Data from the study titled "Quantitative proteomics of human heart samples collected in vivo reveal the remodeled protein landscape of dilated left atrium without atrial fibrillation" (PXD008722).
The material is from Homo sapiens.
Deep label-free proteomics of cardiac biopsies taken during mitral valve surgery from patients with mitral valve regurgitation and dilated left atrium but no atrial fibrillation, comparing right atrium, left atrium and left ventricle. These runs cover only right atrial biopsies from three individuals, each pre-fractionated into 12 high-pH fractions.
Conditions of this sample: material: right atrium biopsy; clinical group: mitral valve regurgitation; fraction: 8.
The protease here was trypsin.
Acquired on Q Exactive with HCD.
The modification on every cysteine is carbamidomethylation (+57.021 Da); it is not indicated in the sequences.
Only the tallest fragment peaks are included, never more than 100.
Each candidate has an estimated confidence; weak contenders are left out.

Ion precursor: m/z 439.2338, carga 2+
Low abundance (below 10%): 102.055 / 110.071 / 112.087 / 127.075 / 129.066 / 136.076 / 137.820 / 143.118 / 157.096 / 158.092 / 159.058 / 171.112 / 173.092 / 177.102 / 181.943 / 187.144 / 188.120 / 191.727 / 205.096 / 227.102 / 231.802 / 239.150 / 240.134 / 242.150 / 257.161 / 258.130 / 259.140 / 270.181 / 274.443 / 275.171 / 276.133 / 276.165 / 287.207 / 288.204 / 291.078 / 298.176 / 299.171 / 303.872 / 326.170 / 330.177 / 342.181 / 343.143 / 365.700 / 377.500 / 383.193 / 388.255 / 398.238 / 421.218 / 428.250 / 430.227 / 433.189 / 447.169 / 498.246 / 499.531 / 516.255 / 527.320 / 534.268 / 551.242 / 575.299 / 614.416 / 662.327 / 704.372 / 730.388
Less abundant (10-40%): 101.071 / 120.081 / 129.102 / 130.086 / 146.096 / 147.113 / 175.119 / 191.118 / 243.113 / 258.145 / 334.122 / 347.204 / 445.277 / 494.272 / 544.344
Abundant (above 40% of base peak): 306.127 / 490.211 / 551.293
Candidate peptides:
1) M[+15.9949]WVGLQK (45%)
2) M[+15.9949]WGVLQK (30%)
3) another sequence or form (25%)
The order of two neighbouring residues is in doubt.
Measured neutral mass: 876.453 Da
Interpreted peaks, assuming the first: 147.113 [y1], 275.171 [y2], 388.255 [y3], 445.277 [y4], 544.344 [y5], 334.122 [b2], 433.189 [b3], 490.211 [b4], 129.102 [y1-18], 130.086 [y1-17], 257.161 [y2-18], 258.145 [y2-17], 428.250 [y4-17], 527.320 [y5-17], 306.127 [a2], 430.227 [parent-18(2+)], 270.181 [int VGL], 299.171 [int GLQ], 398.238 [int VGLQ], 101.071 [Imm-Q]